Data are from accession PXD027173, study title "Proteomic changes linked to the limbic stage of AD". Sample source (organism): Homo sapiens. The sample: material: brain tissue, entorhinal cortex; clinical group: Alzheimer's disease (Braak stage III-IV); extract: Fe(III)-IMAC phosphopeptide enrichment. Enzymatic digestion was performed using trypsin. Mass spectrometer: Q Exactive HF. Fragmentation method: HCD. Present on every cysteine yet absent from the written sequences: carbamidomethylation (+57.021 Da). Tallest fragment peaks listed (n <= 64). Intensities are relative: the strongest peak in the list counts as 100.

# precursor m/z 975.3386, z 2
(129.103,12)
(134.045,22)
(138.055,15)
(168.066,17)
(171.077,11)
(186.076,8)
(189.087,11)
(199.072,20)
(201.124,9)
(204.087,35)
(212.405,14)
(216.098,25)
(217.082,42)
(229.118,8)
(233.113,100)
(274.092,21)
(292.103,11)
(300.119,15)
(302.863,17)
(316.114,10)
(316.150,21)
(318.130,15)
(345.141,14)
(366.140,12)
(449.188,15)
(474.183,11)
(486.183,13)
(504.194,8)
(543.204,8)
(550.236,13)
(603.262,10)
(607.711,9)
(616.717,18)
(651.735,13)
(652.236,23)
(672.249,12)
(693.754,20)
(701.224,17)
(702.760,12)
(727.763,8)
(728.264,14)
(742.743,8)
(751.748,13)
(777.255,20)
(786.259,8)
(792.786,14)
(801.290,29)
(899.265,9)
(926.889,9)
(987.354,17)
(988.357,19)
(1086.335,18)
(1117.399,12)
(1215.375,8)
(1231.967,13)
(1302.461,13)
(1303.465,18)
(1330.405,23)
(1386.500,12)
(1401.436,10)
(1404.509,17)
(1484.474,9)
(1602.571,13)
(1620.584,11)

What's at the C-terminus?
It is aspartate (D).

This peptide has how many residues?
It contains 17 residues.

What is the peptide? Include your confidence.
SQEES[Phospho]EEGEEDATSEVD
Assignment confidence: 99%

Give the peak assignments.
y1 (134.05) | b2-NH3 (199.07) | b2 (216.10) | y2 (233.11) | int. TSE-H2O (300.12) | int. EEG (316.11) | int. SEV (316.15) | int. TSE (318.13) | b3 (345.14) | y4 (449.19) | b4 (474.18) | b5-H3PO4 (543.20) | y5 (550.24) | y6-H2O (603.26) | b6-H3PO4 (672.25) | b7-H3PO4 (801.29) | b7 (899.27) | b9-H3PO4 (987.35) | b9-H3PO4 M+1 (988.36) | b12-H3PO4 (1302.46) | b12-H3PO4 M+1 (1303.47)

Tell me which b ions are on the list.
b2, b3, b4 and b7.

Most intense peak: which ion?
The m/z 233.113 peak is y2, meaning the last 2 residues (VD), charge 1+.

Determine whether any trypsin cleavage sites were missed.
It has none.

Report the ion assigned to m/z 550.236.
The annotation at m/z 550.236 is y5, which stands for the last 5 residues (TSEVD), charge 1+.